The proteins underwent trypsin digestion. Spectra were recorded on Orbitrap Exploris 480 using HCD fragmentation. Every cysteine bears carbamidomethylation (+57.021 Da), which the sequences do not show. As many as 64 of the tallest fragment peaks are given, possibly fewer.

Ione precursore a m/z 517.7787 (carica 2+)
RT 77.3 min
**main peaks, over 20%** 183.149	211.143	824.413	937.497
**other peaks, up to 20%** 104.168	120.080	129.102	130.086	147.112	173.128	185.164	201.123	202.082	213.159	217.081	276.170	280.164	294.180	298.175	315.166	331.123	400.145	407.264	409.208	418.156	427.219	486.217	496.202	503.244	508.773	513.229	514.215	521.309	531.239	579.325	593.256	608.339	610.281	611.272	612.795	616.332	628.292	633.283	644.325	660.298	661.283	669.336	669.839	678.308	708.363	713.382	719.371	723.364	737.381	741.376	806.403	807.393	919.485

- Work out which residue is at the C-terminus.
  Residue: lysine (K).

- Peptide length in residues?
  Residues: 9.

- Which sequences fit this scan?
  SLENSPLFK
How sure: 0.85
Also possible: PISVNYVDK (0.05)
The evidence is split between these peptides.

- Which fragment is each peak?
  120.080 immonium F
129.102 y1-H2O
130.086 y1-NH3
147.112 y1
173.128 a2
201.123 b2
276.170 y2-H2O
280.164 internal-SPL-H2O
294.180 y2
298.175 internal-SPL
331.123 internal-ENS
407.264 y3
409.208 y7-NH3++
503.244 a5
508.773 prec-H2O++
513.229 b5-H2O
514.215 b5-NH3
531.239 b5
610.281 b6-H2O
611.272 b6-NH3
628.292 b6
713.382 a7
723.364 b7-H2O
741.376 b7

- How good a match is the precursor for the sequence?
  Expected m/z 517.7795; deviation -1.5 ppm.

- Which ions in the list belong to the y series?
  y1, y2 and y3.